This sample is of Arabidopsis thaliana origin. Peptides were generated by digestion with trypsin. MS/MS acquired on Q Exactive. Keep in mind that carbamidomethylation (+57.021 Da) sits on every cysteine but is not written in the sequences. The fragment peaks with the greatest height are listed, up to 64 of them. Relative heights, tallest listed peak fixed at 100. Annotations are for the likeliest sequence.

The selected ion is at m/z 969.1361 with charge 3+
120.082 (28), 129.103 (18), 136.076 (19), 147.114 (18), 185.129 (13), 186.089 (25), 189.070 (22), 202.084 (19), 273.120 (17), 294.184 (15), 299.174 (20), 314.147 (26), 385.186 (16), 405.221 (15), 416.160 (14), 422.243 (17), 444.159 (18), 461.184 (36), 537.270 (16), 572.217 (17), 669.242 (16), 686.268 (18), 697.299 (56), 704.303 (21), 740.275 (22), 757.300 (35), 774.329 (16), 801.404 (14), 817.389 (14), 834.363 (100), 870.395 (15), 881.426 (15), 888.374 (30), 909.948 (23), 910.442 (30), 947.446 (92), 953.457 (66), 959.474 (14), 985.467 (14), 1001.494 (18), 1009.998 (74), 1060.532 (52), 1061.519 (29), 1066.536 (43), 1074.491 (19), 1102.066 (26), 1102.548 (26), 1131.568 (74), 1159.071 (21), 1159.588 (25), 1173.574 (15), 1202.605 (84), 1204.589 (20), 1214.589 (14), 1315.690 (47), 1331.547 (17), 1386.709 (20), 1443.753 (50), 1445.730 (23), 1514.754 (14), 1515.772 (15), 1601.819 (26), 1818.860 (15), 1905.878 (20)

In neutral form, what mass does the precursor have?
Using (m/z − 1.00728) × 3, the mass is 2904.386 Da.

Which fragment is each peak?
[(147.114, "y1"), (294.184, "y2"), (422.243, "y3"), (537.270, "y4"), (697.299, "y5"), (834.363, "y6"), (947.446, "y7"), (1060.532, "y8"), (1131.568, "y9"), (1202.605, "y10"), (1315.690, "y11"), (1386.709, "y12"), (1443.753, "y13"), (1601.819, "y15"), (801.404, "y15++"), (881.426, "y16++"), (1818.860, "y17"), (909.948, "y17++"), (1905.878, "y18"), (953.457, "y18++"), (1009.998, "y19++"), (1066.536, "y20++"), (1102.066, "y21++"), (1159.071, "y22++"), (189.070, "b2"), (461.184, "b5"), (774.329, "b8"), (129.103, "y1-H2O"), (405.221, "y3-NH3"), (1001.494, "y19-NH3++"), (1214.589, "y23-NH3++"), (444.159, "b5-NH3"), (572.217, "b6-NH3"), (686.268, "b7-NH3"), (757.300, "b8-NH3"), (870.395, "b9-NH3"), (185.129, "internal-AI"), (186.089, "internal-NA"), (202.084, "internal-SN"), (273.120, "internal-SNA"), (299.174, "internal-NAI"), (314.147, "internal-NAQ"), (385.186, "internal-AQNA"), (120.082, "Imm-F"), (910.442, "y17++ iso1")]

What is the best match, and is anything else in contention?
{"GMSNAQNAILSGCSAGALAAILHCDQFK": "99%"}

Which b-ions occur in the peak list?
b2, b5 and b8.